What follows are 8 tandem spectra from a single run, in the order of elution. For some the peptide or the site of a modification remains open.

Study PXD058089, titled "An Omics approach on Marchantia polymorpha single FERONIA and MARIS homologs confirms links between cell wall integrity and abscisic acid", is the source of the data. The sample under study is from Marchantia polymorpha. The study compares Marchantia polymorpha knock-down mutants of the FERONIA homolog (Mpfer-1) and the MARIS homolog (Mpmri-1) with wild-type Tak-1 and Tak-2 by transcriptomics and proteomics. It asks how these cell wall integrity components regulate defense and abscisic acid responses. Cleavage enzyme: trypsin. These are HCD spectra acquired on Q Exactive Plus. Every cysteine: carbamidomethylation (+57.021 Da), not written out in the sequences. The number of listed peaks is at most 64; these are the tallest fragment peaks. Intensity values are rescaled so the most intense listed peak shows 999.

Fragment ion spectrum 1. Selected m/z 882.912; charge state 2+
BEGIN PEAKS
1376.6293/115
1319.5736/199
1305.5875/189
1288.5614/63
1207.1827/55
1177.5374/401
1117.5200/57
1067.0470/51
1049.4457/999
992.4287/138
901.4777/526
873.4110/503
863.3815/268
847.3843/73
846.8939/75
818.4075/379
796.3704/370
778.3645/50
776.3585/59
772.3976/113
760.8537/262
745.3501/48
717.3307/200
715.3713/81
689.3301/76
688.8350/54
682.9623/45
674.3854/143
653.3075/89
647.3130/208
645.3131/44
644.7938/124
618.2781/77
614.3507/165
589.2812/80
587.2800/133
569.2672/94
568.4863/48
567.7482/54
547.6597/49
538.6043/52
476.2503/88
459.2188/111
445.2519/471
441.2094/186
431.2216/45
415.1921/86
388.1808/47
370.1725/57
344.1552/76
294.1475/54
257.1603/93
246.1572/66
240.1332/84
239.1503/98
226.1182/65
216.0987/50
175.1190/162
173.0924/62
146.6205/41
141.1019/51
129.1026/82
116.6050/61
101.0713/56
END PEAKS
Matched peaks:
- 175.1190: y1 +R
- 246.1572: y2 +A
- 445.2519: y4 +AQ
- 647.3130: y6 +SD
- 776.3585: y7 +E
- 863.3815: y8 +S
- 992.4287: y9 +E
- 1049.4457: y10 +G
- 1177.5374: y11 +K
- 589.2812: y11^2+
- 1305.5875: y12 +Q
- 653.3075: y12^2+
- 1376.6293: y13 +A
- 688.8350: y13^2+
- 717.3307: y14^2+ +G
- 760.8537: y15^2+ +S
- 796.3704: y16^2+ +A
- 846.8939: y17^2+ +T
- 173.0924: b2 +AT
- 388.1808: b5 +ASG
- 459.2188: b6 +A
- 587.2800: b7 +Q
- 715.3713: b8 +K
- 772.3976: b9 +G
- 1117.5200: b12 +ESE
- 1319.5736: b14 +SD
- 1288.5614: y12-17
- 644.7938: y12-17^2+
- 226.1182: b3-18
- 370.1725: b5-18
- 441.2094: b6-18
- 569.2672: b7-18
- 873.4110: precursor-18^2+
- 216.0987: internal ASG
- 257.1603: internal QK
- 344.1552: internal SGAQ
- 101.0713: immonium Q
Proposed peptide: ATASGAQKGESESDAQAR isolated at M+1
Assignment confidence: 0.99

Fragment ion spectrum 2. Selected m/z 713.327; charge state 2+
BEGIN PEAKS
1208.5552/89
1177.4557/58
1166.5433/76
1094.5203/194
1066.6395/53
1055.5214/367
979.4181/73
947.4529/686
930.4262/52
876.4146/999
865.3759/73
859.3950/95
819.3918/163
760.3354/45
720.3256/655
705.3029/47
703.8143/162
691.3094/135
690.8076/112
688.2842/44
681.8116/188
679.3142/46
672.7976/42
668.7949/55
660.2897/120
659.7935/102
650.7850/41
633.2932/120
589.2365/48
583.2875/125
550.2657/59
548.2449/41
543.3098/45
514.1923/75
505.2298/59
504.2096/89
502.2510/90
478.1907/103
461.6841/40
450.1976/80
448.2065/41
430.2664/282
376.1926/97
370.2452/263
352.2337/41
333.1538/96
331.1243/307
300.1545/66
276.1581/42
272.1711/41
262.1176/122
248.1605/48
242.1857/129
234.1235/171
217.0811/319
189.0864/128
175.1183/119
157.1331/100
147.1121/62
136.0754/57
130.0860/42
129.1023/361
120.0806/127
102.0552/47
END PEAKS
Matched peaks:
- 175.1183: y1 +R
- 376.1926: y3 +NS
- 505.2298: y4 +E
- 633.2932: y5 +Q
- 720.3256: y6 +S
- 819.3918: y7 +V
- 876.4146: y8 +G
- 947.4529: y9 +A
- 1094.5203: y10 +F
- 1208.5552: y11 +N
- 217.0811: b2 +SE
- 331.1243: b3 +N
- 478.1907: b4 +F
- 859.3950: y8-17
- 930.4262: y9-17
- 189.0864: a2
- 450.1976: a4
- 703.8143: precursor-18^2+
- 234.1235: internal NF-28
- 262.1176: internal NF
- 333.1538: internal NFA
- 102.0552: immonium E
- 120.0806: immonium F
Proposed peptide: SENFAGVSQENSR isolated at M+1
Assignment confidence: 0.99

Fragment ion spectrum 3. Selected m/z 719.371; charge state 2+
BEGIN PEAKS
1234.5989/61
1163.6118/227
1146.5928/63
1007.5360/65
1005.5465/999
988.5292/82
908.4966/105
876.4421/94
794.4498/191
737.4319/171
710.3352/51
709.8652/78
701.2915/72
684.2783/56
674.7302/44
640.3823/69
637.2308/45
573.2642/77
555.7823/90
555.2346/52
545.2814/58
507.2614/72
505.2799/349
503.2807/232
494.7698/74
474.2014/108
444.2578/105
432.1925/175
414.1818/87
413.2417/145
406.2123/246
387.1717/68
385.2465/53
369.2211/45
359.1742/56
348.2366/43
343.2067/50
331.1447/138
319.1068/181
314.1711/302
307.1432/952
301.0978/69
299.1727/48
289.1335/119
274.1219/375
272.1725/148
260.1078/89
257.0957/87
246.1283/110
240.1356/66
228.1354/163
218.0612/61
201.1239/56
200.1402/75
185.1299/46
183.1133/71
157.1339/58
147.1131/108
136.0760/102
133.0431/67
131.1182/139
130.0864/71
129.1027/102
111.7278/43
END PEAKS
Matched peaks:
- 272.1725: y2 +PR
- 343.2067: y3 +A
- 444.2578: y4 +T
- 640.3823: y6 +PV
- 737.4319: y7 +P
- 369.2211: y7^2+
- 794.4498: y8 +G
- 908.4966: y9 +N
- 1005.5465: y10 +P
- 503.2807: y10^2+
- 1163.6118: y12 +GT
- 274.1219: b2 +IC
- 331.1447: b3 +G
- 432.1925: b4 +T
- 988.5292: y10-17
- 494.7698: y10-17^2+
- 545.2814: y11-17^2+
- 1146.5928: y12-17
- 414.1818: b4-18
- 246.1283: a2
- 709.8652: precursor-18^2+
- 183.1133: internal VT-18
- 201.1239: internal VT
- 218.0612: internal CG
- 301.0978: internal CGT-18
- 319.1068: internal CGT
- 133.0431: immonium C(cam)
Proposed peptide: ICGTPNGPPVTAPR isolated at M+1
Assignment confidence: 0.99

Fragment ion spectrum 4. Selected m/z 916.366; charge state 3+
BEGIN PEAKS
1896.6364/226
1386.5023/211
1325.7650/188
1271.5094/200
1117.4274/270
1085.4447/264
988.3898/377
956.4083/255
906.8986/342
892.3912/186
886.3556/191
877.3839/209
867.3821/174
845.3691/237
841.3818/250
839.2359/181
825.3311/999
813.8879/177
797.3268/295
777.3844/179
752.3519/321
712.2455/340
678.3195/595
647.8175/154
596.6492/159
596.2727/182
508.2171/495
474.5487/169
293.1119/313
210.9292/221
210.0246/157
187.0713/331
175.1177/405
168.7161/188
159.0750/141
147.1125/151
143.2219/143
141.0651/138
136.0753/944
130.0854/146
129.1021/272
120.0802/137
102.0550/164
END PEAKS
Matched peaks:
- 175.1177: y1 +R
- 508.2171: y4 +M[+15.9949]AD
- 678.3195: y6 +GI
- 841.3818: y7 +Y
- 956.4083: y8 +D
- 1085.4447: y9 +E
- 1271.5094: y11 +GE
- 712.2455: b7
- 825.3311: b8 +I
- 988.3898: b9 +Y
- 1117.4274: b10 +E
- 777.3844: y7-64
- 159.0750: internal GE-28
- 187.0713: internal GE
- 293.1119: internal YE
- 102.0550: immonium E
- 136.0753: immonium Y
Proposed peptide: HDSGEEGIYEGEGDGEEDYGIM[+15.9949]ADR isolated at M+1
Assignment confidence: 0.90

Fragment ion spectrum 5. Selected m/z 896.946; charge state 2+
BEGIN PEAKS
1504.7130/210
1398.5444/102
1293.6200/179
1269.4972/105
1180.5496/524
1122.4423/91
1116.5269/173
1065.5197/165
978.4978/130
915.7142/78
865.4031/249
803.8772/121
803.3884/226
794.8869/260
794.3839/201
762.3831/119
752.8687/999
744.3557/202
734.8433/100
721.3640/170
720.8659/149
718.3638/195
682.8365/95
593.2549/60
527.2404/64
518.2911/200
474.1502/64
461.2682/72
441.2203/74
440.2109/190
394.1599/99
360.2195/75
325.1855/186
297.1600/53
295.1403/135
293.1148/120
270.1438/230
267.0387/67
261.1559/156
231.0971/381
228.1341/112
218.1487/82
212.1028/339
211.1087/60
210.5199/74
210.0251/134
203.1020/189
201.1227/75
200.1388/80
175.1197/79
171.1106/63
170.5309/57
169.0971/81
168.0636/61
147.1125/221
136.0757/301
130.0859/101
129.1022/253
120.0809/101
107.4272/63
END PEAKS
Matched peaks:
- 147.1125: y1 +K
- 218.1487: y2 +A
- 360.2195: y4 +AA
- 461.2682: y5 +T
- 518.2911: y6 +G
- 718.3638: y8 +AE
- 865.4031: y9 +M[+15.9949]
- 978.4978: y10 +L
- 1065.5197: y11 +S
- 1180.5496: y12 +D
- 1293.6200: y13 +I
- 1504.7130: y15 +PN
- 752.8687: y15^2+
- 803.3884: y16^2+ +T
- 129.1022: y1-18
- 130.0859: y1-17
- 200.1388: y2-18
- 201.1227: y2-17
- 720.8659: y15-64^2+
- 744.3557: y15-17^2+
- 794.3839: y16-18^2+
- 794.8869: y16-17^2+
- 169.0971: b2-18
- 270.1438: b3-18
- 212.1028: internal PN
- 228.1341: internal NI
- 325.1855: internal PNI
- 440.2109: internal PNID
- 527.2404: internal PNIDS
- 721.3640: y15-64^2+ iso1
Proposed peptide: VSTPNIDSLM[+15.9949]AEGTAAAK isolated at M+1
Assignment confidence: 0.99

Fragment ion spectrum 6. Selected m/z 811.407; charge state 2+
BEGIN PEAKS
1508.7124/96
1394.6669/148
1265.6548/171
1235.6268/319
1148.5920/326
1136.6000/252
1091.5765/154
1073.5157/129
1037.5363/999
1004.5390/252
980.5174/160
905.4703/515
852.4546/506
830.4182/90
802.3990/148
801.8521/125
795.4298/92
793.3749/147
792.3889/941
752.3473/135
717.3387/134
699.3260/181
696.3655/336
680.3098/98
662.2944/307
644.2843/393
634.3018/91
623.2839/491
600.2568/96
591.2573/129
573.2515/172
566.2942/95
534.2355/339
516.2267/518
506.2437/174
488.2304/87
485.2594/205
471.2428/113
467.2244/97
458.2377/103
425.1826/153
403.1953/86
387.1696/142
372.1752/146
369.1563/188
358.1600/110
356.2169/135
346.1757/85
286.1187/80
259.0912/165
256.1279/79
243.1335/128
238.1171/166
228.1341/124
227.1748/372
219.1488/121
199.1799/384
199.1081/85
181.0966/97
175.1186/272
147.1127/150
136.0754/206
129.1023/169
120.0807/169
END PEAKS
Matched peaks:
- 175.1186: y1 +R
- 467.2244: y3 +YE
- 566.2942: y4 +V
- 792.3889: y6 +PE
- 905.4703: y7 +L
- 1004.5390: y8 +V
- 1091.5765: y9 +S
- 1148.5920: y10 +G
- 1235.6268: y11 +S
- 1508.7124: y14 +N[+0.9840]GT
- 717.3387: b8
- 830.4182: b9 +L
- 600.2568: b7-18
- 699.3260: b8-18
- 802.3990: precursor-18^2+
- 136.0754: immonium Y
Proposed peptide: IN[+0.9840]GTSGSVLPEVYER
Assignment confidence: 0.30

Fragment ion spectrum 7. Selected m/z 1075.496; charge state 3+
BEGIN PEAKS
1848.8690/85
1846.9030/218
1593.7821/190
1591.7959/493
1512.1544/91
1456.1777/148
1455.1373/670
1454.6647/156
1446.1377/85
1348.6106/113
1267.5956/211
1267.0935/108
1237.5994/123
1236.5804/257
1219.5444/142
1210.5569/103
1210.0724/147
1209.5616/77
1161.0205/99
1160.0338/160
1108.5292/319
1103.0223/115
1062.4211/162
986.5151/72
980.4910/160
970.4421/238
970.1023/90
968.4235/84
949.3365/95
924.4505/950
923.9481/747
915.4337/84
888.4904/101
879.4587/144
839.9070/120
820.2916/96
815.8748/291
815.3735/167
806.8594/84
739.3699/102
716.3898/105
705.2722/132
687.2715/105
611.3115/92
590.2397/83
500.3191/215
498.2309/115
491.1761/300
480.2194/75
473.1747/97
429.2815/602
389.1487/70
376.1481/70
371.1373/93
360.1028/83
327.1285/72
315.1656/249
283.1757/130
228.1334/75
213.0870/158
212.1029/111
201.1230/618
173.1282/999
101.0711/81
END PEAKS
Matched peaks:
- 429.2815: y4
- 500.3191: y5 +A
- 716.3898: y7 +SE
- 879.4587: y8 +Y
- 1108.5292: y11 +GGD
- 1236.5804: y12 +Q
- 739.3699: y14^2+ +QI
- 839.9070: y17^2+ +GGS
- 1846.9030: y19 +PA
- 923.9481: y19^2+
- 980.4910: y20^2+ +L
- 1160.0338: y23^2+ +DDE
- 1209.5616: y24^2+ +V
- 1267.0935: y25^2+ +D
- 1348.6106: y26^2+ +Y
- 1454.6647: y28^2+ +PD
- 970.1023: y28^3+
- 201.1230: b2 +SL
- 315.1656: b3 +N
- 1219.5444: y12-17
- 915.4337: y19-17^2+
- 1446.1377: y28-17^2+
- 173.1282: a2
- 212.1029: internal NP
- 213.0870: internal PD
- 228.1334: internal LN
- 283.1757: internal PGK
- 327.1285: internal NPD
- 360.1028: internal DDE
- 376.1481: internal PDY
- 491.1761: internal PDYD
- 498.2309: internal PAGGSQ
- 705.2722: internal PDYDVD
- 101.0711: immonium Q
- 924.4505: y19^2+ iso1
- 970.4421: y28^3+ iso1
- 1210.0724: y24^2+ iso1
- 1267.5956: y25^2+ iso1
Proposed peptide: SLNPDYDVDDELPAGGSQIQGGDYSEAPGKK isolated at M+2
Assignment confidence: 0.99

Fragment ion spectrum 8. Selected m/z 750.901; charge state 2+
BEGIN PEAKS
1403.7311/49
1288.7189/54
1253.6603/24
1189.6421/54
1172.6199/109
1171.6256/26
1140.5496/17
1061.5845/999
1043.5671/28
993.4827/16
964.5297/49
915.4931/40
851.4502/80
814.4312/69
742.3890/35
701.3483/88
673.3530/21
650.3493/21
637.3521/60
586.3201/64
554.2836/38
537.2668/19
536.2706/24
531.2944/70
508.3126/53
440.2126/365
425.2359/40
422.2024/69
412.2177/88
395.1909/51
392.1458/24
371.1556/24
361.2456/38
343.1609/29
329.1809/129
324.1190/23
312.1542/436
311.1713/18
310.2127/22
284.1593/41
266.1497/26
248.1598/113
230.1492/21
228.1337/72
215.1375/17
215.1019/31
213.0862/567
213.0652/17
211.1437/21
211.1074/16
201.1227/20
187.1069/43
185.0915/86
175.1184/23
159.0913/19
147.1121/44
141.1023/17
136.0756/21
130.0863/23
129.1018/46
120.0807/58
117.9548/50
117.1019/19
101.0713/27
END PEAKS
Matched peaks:
- 147.1121: y1 +K
- 248.1598: y2 +T
- 361.2456: y3 +I
- 508.3126: y4 +F
- 637.3521: y5 +E
- 851.4502: y7 +VD
- 964.5297: y8 +L
- 1061.5845: y9 +P
- 531.2944: y9^2+
- 1189.6421: y10 +Q
- 1288.7189: y11 +V
- 1403.7311: y12 +D
- 213.0862: b2 +PD
- 312.1542: b3 +V
- 440.2126: b4 +Q
- 537.2668: b5 +P
- 650.3493: b6 +L
- 993.4827: b9 +VDE
- 1140.5496: b10 +F
- 129.1018: y1-18
- 130.0863: y1-17
- 230.1492: y2-18
- 1043.5671: y9-18
- 1171.6256: y10-18
- 1172.6199: y10-17
- 586.3201: y10-18^2+
- 422.2024: b4-18
- 185.0915: a2
- 284.1593: a3
- 412.2177: a4
- 742.3890: precursor-17^2+
- 187.1069: internal DV-28
- 211.1437: internal PL
- 215.1019: internal DV
- 215.1375: internal IT
- 228.1337: internal VQ
- 310.2127: internal PLV
- 343.1609: internal DVQ
- 392.1458: internal DEF
- 425.2359: internal PLVD
- 554.2836: internal PLVDE
- 701.3483: internal PLVDEF
- 101.0713: immonium Q
- 120.0807: immonium F
Proposed peptide: PDVQPLVDEFITK
Assignment confidence: 0.99